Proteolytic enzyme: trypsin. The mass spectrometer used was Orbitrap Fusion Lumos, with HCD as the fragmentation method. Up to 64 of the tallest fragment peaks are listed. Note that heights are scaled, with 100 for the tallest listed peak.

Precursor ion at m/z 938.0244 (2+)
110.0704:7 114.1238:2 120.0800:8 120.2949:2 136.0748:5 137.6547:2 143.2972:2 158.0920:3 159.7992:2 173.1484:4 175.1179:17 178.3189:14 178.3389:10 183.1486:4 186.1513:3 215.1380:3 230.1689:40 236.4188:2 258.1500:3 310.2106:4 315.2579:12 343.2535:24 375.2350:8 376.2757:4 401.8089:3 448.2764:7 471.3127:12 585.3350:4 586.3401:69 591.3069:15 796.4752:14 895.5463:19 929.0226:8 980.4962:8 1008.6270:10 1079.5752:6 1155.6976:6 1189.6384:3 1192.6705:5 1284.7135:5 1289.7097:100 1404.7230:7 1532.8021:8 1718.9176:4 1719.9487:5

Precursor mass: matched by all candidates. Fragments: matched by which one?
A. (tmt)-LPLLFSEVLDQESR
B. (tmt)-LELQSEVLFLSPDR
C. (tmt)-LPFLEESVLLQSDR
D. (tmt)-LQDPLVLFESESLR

D, sequence (tmt)-LQDPLVLFESESLR.

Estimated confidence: 99%
Peak identities: 1289.71 [y11], 586.34 [b3], 230.17 [whole tag], 343.25 [b1], 895.55 [b6], 175.12 [y1], 591.31 [y5], 796.48 [b5], 471.31 [b2], 315.26 [a1], 1008.63 [b7], 929.02 [precursor-H2O^2], 375.24 [y3], 1532.80 [y13], 120.08 [imm F], 980.50 [y8], 1404.72 [y12], 1079.58 [y9], 1155.70 [b8], 1192.67 [y10], 310.21 [int. PLV], 158.09 [y1-NH3]